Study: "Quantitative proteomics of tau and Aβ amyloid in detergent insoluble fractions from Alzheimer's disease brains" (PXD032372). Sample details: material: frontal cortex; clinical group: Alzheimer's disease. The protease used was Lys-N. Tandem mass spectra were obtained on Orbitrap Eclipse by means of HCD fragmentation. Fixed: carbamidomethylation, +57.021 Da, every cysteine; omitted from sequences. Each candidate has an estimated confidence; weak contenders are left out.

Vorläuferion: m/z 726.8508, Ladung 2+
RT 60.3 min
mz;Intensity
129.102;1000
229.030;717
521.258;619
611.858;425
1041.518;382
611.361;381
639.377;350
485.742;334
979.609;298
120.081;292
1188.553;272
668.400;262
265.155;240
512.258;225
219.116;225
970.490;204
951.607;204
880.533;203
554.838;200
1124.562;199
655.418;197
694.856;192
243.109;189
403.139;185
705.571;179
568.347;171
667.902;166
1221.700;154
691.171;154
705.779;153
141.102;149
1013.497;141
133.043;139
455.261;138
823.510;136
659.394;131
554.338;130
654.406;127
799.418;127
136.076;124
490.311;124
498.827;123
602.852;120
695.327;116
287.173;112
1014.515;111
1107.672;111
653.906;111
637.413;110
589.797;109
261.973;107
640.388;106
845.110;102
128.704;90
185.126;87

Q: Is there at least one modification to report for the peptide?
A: Yes, the peptide bears oxidation on M12.

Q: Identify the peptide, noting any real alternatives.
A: KSAPALACGNAM[Oxidation]VF, 99%

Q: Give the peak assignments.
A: 265.16 y2, 287.17 b3, 455.26 b5, 568.35 b6, 639.38 b7, 799.42 b8, 970.49 b10, 485.74 b10²⁺, 1041.52 b11, 521.26 b11²⁺, 1188.55 b12, 512.26 b11-H2O²⁺, 1124.56 b12-CH4SO, 694.86 prec-CH4SO²⁺, 243.11 internal GNA, 403.14 internal ACGN, 120.08 F immonium, 133.04 C(cam) immonium